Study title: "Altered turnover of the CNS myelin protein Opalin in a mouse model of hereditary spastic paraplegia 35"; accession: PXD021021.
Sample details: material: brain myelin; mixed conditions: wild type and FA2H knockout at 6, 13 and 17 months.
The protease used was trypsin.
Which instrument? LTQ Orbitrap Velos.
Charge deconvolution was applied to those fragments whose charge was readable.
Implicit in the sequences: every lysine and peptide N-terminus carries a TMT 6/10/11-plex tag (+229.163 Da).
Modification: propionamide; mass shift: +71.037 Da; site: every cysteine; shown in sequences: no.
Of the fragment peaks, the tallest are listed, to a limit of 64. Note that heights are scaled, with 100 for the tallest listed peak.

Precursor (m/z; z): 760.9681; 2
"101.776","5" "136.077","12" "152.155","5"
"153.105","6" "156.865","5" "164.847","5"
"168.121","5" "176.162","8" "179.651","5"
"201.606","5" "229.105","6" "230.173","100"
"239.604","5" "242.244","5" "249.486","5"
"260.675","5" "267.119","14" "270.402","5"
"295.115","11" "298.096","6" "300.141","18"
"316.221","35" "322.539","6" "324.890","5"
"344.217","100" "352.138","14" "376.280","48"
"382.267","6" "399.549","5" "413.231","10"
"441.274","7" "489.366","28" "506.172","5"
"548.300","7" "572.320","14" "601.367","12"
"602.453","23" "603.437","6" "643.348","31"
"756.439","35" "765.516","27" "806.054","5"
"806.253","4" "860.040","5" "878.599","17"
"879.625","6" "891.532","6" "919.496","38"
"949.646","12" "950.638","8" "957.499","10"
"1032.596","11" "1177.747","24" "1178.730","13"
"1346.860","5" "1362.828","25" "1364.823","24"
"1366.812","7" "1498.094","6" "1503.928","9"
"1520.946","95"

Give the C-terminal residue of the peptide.
That is lysine (K).

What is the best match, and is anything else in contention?
- NPMALYILK (almost certain, 99%)

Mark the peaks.
376.280 y1; 489.366 y2; 602.453 y3; 765.516 y4; 878.599 y5; 949.646 y6; 1177.747 y8; 344.217 b1; 441.274 b2; 572.320 b3; 643.348 b4; 756.439 b5; 919.496 b6; 1032.596 b7; 316.221 a1; 1520.946 precursor; 229.105 int(PM); 300.141 int(PMA); 136.077 imm(Y); 230.173 whole tag

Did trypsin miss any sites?
Missed cleavages: none.

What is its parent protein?
Hepatic and glial cell adhesion molecule (Hepacam, Q640R3), residues 308 to 316.